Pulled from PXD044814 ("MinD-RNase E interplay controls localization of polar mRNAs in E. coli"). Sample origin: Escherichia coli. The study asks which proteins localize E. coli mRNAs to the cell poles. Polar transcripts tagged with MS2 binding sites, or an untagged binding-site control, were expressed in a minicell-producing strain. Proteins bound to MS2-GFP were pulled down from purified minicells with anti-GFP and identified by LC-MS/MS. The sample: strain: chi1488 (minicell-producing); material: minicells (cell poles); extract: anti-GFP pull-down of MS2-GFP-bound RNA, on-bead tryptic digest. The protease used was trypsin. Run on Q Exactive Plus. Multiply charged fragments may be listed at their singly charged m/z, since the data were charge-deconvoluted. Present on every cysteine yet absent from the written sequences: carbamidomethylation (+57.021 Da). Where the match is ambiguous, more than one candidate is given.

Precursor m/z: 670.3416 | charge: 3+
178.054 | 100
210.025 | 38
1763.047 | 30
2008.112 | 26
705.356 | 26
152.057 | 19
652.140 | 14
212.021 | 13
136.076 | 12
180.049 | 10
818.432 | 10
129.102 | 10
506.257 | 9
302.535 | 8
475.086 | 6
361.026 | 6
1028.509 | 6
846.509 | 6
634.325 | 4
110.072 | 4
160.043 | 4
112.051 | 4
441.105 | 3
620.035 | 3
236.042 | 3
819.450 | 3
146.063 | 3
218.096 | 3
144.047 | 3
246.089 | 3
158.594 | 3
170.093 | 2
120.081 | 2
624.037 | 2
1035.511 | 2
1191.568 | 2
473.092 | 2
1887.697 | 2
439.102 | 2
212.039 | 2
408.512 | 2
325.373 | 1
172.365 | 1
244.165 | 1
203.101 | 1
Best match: KPFEGNLNAGYLAQSGNTK (probable, 90%)
Mods: none
Calculated monoisotopic mass: 2008.0014 Da
Precursor mass error: +0.8 ppm
Backbone bonds with an ion: 5 of 18
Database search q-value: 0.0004
Protein: Uncharacterized protein YdiY (ydiY, P76206)
Location: 41-59
Taxon: Escherichia coli
Neutral mass: 2008.003 Da
Peaks accounted for:
178.054 | 100 <?>
210.025 | 38 <?>
1763.047 | 30 <?>
2008.112 | 26 <?>
705.356 | 26 <y7>
152.057 | 19 <?>
652.140 | 14 <?>
212.021 | 13 <?>
136.076 | 12 <imm. Y>
180.049 | 10 <?>
818.432 | 10 <y8>
129.102 | 10 <y1-18>
506.257 | 9 <y5>
302.535 | 8 <?>
475.086 | 6 <?>
361.026 | 6 <?>
1028.509 | 6 <b10>
846.509 | 6 <?>
634.325 | 4 <y6>
110.072 | 4 <?>
160.043 | 4 <?>
112.051 | 4 <?>
441.105 | 3 <?>
620.035 | 3 <?>
236.042 | 3 <?>
819.450 | 3 <?>
146.063 | 3 <?>
218.096 | 3 <?>
144.047 | 3 <?>
246.089 | 3 <?>
158.594 | 3 <?>
170.093 | 2 <?>
120.081 | 2 <imm. F>
624.037 | 2 <?>
1035.511 | 2 <?>
1191.568 | 2 <b11>
473.092 | 2 <?>
1887.697 | 2 <?>
439.102 | 2 <?>
212.039 | 2 <?>
408.512 | 2 <?>
325.373 | 1 <?>
172.365 | 1 <?>
244.165 | 1 <?>
203.101 | 1 <?>